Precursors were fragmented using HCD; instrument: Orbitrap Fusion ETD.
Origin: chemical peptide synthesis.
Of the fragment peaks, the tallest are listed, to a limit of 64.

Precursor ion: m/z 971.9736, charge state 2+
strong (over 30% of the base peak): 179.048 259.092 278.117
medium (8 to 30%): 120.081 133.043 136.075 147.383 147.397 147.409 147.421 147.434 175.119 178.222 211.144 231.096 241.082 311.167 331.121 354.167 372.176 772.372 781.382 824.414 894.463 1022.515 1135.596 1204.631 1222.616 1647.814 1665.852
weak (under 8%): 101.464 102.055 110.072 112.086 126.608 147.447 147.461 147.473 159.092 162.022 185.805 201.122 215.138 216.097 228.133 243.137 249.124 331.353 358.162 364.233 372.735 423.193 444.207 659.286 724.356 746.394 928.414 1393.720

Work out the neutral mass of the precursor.
By the relation M = (m/z − 1.00728) × 2, M is 1941.933 Da.

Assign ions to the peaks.
y1 = 179.048, y2 = 278.117, b2 = 259.092, b3 = 372.176, b6 = 659.286, b7 = 772.372, b9 = 1022.515, b10 = 1135.596, b11 = 1222.616, b2-H2O = 241.082, b3-H2O = 354.167, b11-H2O = 1204.631, b15-H2O = 1647.814, b15-H2O(2+) = 824.414, a1 = 102.055, a2 = 231.096, internal-LS = 201.122, internal-EL-CO = 215.138, internal-NT = 216.097, internal-LN = 228.133, internal-EL = 243.137, internal-NTD = 331.121, internal-LLH = 364.233, internal-LNTD = 444.207, imm H = 110.072, imm C(cam) = 133.043

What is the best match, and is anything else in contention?
EELSAELLHLSLNTDVC[+57.0215]
How sure: 0.99
Lower-ranked matches: none